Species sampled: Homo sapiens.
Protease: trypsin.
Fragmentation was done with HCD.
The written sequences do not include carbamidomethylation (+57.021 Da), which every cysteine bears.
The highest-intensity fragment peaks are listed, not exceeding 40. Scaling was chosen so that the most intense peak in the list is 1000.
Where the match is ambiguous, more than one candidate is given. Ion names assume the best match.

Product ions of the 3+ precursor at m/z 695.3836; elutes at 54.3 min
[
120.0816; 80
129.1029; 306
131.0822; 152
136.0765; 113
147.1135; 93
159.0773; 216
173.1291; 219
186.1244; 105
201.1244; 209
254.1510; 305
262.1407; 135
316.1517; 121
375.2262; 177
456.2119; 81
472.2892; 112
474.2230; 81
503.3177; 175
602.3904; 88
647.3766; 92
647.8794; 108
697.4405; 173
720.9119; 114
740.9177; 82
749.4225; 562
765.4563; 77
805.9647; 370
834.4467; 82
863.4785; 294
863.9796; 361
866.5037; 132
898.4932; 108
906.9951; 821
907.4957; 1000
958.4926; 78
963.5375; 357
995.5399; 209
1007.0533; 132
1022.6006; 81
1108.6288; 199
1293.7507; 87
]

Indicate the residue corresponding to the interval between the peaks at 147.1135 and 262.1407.
Gap: 115.0272 | Match: aspartate (D) | Residue mass: 115.0269

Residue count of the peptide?
Residues: 19.

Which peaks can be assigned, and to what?
- 907.4957: y16 2+ 13C
- 906.9951: y16 2+
- 749.4225: y13 2+
- 805.9647: y14 2+
- 863.9796: y15 2+ 13C
- 963.5375: y17 2+
- 129.1029: y1-H2O
- 254.1510: b3-H2O
- 863.4785: y15 2+
- 173.1291: int(SL-CO)
- 159.0773: b2
- 201.1244: int(SL)
- 995.5399: y8
- 1108.6288: y9
- 375.2262: y3
- 503.3177: y4
- 131.0822: a2
- 262.1407: y2
- 1007.0533: y18 2+
- 866.5037: y7
- 316.1517: int(LSD)
- 720.9119: y12 2+
- 136.0765: imm. Y
- 647.8794: y11 2+ 13C
- 186.1244: int(GK)
- 147.1135: y1
- 647.3766: y11 2+
- 602.3904: y5
- 1293.7507: y11
- 456.2119: b5-H2O
- 474.2230: b5
- 120.0816: imm. F
- 765.4563: y6

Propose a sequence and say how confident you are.
  ASLSDIGFGKLETYVKLDK (confidence 99%)